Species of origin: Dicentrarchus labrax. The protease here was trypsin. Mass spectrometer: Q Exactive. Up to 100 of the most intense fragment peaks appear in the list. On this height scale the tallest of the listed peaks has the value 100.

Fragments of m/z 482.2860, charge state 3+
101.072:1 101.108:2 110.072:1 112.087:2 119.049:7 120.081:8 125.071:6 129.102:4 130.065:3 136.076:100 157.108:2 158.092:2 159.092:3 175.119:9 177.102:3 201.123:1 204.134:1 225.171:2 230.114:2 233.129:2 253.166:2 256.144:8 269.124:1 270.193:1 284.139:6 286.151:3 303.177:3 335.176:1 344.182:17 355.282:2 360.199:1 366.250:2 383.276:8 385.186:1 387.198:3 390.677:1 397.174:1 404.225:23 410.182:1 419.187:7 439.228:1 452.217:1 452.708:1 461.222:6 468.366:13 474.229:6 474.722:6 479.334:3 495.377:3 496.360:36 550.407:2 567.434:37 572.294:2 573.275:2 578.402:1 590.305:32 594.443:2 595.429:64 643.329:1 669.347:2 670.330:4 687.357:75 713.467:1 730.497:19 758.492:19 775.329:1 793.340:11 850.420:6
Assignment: RLLIVYPWTQR 99%
Formula: C69H109N19O15; Theoretical neutral mass: 1443.8351 Da; Precursor error: +0.8 ppm; Bond coverage: 9 of 10; Cleavage: one end was not made by the enzyme; Residues the ladder does not order: R1-L2
Annotation:
136.076 imm Y
687.357 y5
595.429 b5
567.434 a5
496.360 b4
590.305 y4
404.225 y3
730.497 a6
758.492 b6
344.182 y5^2
468.366 a4
175.119 y1
383.276 b3
256.144 PW-CO internal
850.420 y6
284.139 PW internal
670.330 y5-NH3
159.092 imm W
387.198 y3-NH3
303.177 y2
286.151 y2-NH3
479.334 b4-NH3
230.114 TQ internal
573.275 y4-NH3
355.282 a3
572.294 y4-H2O
112.087 imm R-NH3
669.347 y5-H2O
157.108 y1-H2O
366.250 b3-NH3
158.092 y1-NH3
253.166 b2-NH3
270.193 b2
335.176 y5-H2O^2
578.402 b5-NH3
101.072 imm Q
385.186 PWT internal